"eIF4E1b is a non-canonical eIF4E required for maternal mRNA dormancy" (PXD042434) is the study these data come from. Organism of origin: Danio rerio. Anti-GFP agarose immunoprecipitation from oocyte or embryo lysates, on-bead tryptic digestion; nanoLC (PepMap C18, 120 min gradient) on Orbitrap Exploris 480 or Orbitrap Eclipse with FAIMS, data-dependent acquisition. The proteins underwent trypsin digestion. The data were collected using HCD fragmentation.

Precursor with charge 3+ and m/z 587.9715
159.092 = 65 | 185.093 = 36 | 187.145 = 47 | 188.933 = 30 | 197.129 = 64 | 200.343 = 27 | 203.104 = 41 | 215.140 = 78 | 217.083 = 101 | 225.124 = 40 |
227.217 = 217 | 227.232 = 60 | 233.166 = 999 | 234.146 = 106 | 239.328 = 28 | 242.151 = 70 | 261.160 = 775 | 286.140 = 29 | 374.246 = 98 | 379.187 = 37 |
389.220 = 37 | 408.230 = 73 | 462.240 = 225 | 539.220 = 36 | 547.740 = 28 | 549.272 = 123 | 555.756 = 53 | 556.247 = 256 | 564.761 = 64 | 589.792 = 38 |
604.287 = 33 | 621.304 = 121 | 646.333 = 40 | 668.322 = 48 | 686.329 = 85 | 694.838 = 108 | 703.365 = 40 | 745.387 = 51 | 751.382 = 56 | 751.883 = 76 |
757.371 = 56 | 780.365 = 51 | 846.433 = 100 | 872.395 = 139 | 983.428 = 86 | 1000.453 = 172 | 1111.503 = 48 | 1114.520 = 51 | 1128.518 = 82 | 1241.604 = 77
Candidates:
* LFLFLQQDAHSPMSK, confident
Theoretical neutral mass: 1760.8920 Da
Precursor mass error: +0.4 ppm
Bond coverage: 11 of 14
From protein: Enhancer of mRNA-decapping protein 4 (edc4, Q1LUT1)
Protein's organism: Danio rerio
Measured neutral mass: 1760.893 Da
Residues the ladder does not order: L1-F2, P12-M13, S14-K15
Annotation:
y2 +SK: 234.15
y4 +PM: 462.24
y5 +S: 549.27
y6 +H: 686.33
y7 +A: 757.37
y7++: 379.19
y8 +D: 872.40
y9 +Q: 1000.45
y10 +Q: 1128.52
y10++: 564.76
y11 +L: 1241.60
y11++: 621.30
y12++ +F: 694.84
y13++ +L: 751.38
b2 +LF: 261.16
b3 +L: 374.25
y6-H2O: 668.32
y9-NH3: 983.43
y10-NH3: 1111.50
y10-H2O++: 555.76
y10-NH3++: 556.25
a2: 233.17
int. SP: 185.09
int. LQ: 242.15
int. FLQ: 389.22
int. FLF: 408.23
y13++ M+1: 751.88